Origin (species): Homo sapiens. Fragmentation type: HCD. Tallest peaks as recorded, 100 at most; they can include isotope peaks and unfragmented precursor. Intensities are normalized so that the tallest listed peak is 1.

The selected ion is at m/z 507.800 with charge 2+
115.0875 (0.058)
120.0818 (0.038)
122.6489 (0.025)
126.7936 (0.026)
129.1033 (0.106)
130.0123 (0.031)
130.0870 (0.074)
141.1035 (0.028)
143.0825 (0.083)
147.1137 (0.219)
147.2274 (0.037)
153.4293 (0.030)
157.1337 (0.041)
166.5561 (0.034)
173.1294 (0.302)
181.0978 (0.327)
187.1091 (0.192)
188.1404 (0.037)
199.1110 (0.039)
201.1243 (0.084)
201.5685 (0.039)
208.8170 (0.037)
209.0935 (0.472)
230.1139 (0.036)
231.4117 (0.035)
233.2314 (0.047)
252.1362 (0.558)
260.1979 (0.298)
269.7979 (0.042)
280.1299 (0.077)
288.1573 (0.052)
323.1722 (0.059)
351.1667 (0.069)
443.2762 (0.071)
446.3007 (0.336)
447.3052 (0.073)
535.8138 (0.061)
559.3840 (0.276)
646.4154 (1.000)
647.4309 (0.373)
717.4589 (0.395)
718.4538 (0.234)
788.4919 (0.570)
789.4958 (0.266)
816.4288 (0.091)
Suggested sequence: EPAASLSVLK
Confidence in the match: 0.99
Runners-up: none found
Modified residues: none; Molecular formula: C45H79N11O15; From protein: Ribonuclease P protein subunit p25 (RPP25, Q9BUL9); Organism: Homo sapiens
Labelled peaks: [(147.1137, "y1"), (260.1979, "y2"), (446.3007, "y4"), (559.3840, "y5"), (646.4154, "y6"), (717.4589, "y7"), (788.4919, "y8"), (443.2762, "y9²⁺"), (129.1033, "y1-H2O"), (130.0870, "y1-NH3"), (209.0935, "b2-H2O"), (280.1299, "b3-H2O"), (351.1667, "b4-H2O"), (199.1110, "a2"), (115.0875, "AA-CO internal"), (143.0825, "AA internal"), (173.1294, "SL-CO internal"), (187.1091, "SV internal"), (201.1243, "SL internal"), (230.1139, "AAS internal"), (288.1573, "SLS internal"), (447.3052, "y4 iso1"), (789.4958, "y8 iso1")]